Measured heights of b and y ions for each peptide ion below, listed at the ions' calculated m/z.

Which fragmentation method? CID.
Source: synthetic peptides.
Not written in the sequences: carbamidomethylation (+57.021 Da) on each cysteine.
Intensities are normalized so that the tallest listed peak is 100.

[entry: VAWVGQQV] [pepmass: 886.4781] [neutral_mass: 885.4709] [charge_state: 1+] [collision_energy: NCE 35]
| m/z | I(rel) | ion |
| ---: | ---: | ---: |
| 357.19 | 10 | b3 |
| 374.20 | 4 | y3 |
| 431.22 | 11 | y4 |
| 456.26 | 17 | b4 |
| 513.28 | 9 | b5 |
| 530.29 | 30 | y5 |
| 641.34 | 43 | b6 |
| 716.37 | 63 | y6 |
| 769.40 | 100 | b7 |
| 787.41 | 8 | y7 |

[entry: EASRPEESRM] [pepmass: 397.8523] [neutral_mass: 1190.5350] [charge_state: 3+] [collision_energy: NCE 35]
| m/z | I(rel) | ion |
| ---: | ---: | ---: |
| 150.06 | 1 | y1 |
| 197.10 | 1 | y3++ |
| 201.09 | 1 | b2 |
| 261.62 | 4 | y4++ |
| 271.14 | 1 | b5++ |
| 288.12 | 1 | b3 |
| 306.16 | 1 | y2 |
| 374.67 | 100 | y6++ |
| 393.19 | 12 | y3 |
| 400.18 | 1 | b7++ |
| 443.70 | 4 | b8++ |
| 452.72 | 20 | y7++ |
| 496.23 | 19 | y8++ |
| 522.23 | 31 | y4 |
| 531.75 | 5 | y9++ |
| 541.27 | 1 | b5 |
| 651.28 | 2 | y5 |
| 670.32 | 1 | b6 |
| 748.33 | 9 | y6 |
| 799.36 | 1 | b7 |

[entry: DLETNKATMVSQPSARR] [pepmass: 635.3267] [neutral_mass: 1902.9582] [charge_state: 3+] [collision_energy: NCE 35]
| m/z | I(rel) | ion |
| ---: | ---: | ---: |
| 229.12 | 6 | b2 |
| 245.15 | 1 | y4++ |
| 293.67 | 5 | y5++ |
| 331.22 | 1 | y2 |
| 351.18 | 1 | b6++ |
| 358.16 | 4 | b3 |
| 401.22 | 4 | y7++ |
| 402.26 | 1 | y3 |
| 437.22 | 1 | b8++ |
| 450.75 | 3 | y8++ |
| 459.21 | 2 | b4 |
| 489.29 | 2 | y4 |
| 502.74 | 1 | b9++ |
| 552.27 | 2 | b10++ |
| 566.80 | 11 | y10++ |
| 573.25 | 2 | b5 |
| 586.34 | 13 | y5 |
| 595.79 | 2 | b11++ |
| 602.32 | 31 | y11++ |
| 659.82 | 1 | b12++ |
| 666.36 | 16 | y12++ |
| 701.35 | 1 | b6 |
| 708.35 | 1 | b13++ |
| 723.39 | 25 | y13++ |
| 751.86 | 2 | b14++ |
| 772.38 | 2 | b7 |
| 773.91 | 100 | y14++ |
| 787.38 | 1 | b15++ |
| 801.43 | 2 | y7 |
| 838.43 | 86 | y15++ |
| 865.43 | 6 | b16++ |
| 873.43 | 2 | b8 |
| 894.97 | 1 | y16++ |
| 900.50 | 2 | y8 |
| 1004.47 | 3 | b9 |
| 1031.54 | 1 | y9 |
| 1103.54 | 1 | b10 |
| 1132.59 | 1 | y10 |
| 1190.57 | 1 | b11 |
| 1203.63 | 1 | y11 |
| 1318.63 | 1 | b12 |
| 1415.68 | 1 | b13 |
| 1502.72 | 1 | b14 |
| 1573.75 | 1 | b15 |

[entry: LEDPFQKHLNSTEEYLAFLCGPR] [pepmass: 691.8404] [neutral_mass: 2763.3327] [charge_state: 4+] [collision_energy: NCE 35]
| m/z | I(rel) | ion |
| ---: | ---: | ---: |
| 243.13 | 7 | b2 |
| 245.12 | 2 | y4++ |
| 272.17 | 7 | y2 |
| 301.66 | 5 | y5++ |
| 329.19 | 34 | y3 |
| 332.50 | 1 | b8+++ |
| 358.16 | 1 | b3 |
| 370.20 | 2 | b9+++ |
| 375.19 | 12 | y6++ |
| 408.21 | 1 | b10+++ |
| 410.71 | 5 | y7++ |
| 437.22 | 1 | b11+++ |
| 455.21 | 1 | b4 |
| 467.25 | 3 | y8++ |
| 489.22 | 75 | y4 |
| 498.25 | 1 | b8++ |
| 548.78 | 5 | y9++ |
| 554.79 | 3 | b9++ |
| 556.93 | 13 | b14+++ |
| 602.28 | 74 | b5 |
| 602.31 | 74 | y5 |
| 611.29 | 38 | b15+++ |
| 611.81 | 38 | b10++ |
| 613.31 | 6 | y10++ |
| 636.31 | 34 | y16+++ |
| 648.98 | 61 | b16+++ |
| 655.33 | 42 | b11++ |
| 677.83 | 80 | y11++ |
| 705.85 | 2 | b12++ |
| 728.35 | 2 | y12++ |
| 730.34 | 3 | b6 |
| 749.38 | 55 | y6 |
| 770.38 | 8 | b13++ |
| 770.72 | 8 | y19+++ |
| 771.87 | 17 | y13++ |
| 812.72 | 23 | b20+++ |
| 820.41 | 40 | y7 |
| 828.89 | 6 | y14++ |
| 831.73 | 12 | b21+++ |
| 834.90 | 38 | b14++ |
| 841.41 | 10 | y21+++ |
| 858.44 | 8 | b7 |
| 916.43 | 100 | b15++ |
| 933.50 | 3 | y8 |
| 972.97 | 48 | b16++ |
| 995.49 | 2 | b8 |
| 1008.49 | 89 | b17++ |
| 1082.02 | 61 | b18++ |
| 1082.04 | 61 | y18++ |
| 1096.56 | 1 | y9 |
| 1108.58 | 2 | b9 |
| 1138.57 | 8 | b19++ |
| 1155.57 | 1 | y19++ |
| 1218.58 | 1 | b20++ |
| 1222.62 | 1 | b10 |
| 1225.60 | 1 | y10 |
| 1247.09 | 1 | b21++ |
| 1295.62 | 1 | b22++ |